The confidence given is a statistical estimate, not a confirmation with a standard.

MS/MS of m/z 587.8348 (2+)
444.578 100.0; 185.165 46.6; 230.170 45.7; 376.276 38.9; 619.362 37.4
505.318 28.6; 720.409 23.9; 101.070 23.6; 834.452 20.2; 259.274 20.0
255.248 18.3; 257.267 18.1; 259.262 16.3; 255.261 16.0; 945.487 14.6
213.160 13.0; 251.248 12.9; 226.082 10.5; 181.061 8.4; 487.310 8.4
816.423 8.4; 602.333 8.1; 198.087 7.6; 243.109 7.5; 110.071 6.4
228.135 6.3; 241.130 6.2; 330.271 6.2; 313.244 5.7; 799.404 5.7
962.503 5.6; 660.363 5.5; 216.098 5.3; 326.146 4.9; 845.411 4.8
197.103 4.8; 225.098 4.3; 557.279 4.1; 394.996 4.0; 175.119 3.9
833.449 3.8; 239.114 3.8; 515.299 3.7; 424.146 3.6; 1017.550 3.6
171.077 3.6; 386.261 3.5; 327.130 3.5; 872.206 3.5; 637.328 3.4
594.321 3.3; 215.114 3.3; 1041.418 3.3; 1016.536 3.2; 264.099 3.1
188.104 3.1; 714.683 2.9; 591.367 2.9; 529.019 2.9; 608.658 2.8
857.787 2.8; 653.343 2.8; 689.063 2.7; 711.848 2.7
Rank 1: LVQNTNEK[+229.1629], very high, 99%
Formula: C47[13C]4H88N13[15N]O17
Precursor error: -0.5 ppm
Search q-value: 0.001
Precursor neutral mass: 1173.655 Da
Explained peaks: 101.070: immonium Q; 185.165: a2; 213.160: b2; 230.170: whole tag; 376.276: y1; 487.310: y2-H2O; 505.318: y2; 602.333: y3-NH3; 619.362: y3; 720.409: y4; 834.452: y5; 945.487: y6-NH3; 962.503: y6

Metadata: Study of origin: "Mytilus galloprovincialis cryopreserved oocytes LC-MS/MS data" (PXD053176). Material from Mytilus galloprovincialis was analysed. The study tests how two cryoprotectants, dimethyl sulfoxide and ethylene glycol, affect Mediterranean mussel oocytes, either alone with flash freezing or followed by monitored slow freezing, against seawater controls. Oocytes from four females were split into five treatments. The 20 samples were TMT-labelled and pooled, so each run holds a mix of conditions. Enzyme used for proteolysis: trypsin. Spectra from LTQ Orbitrap Elite.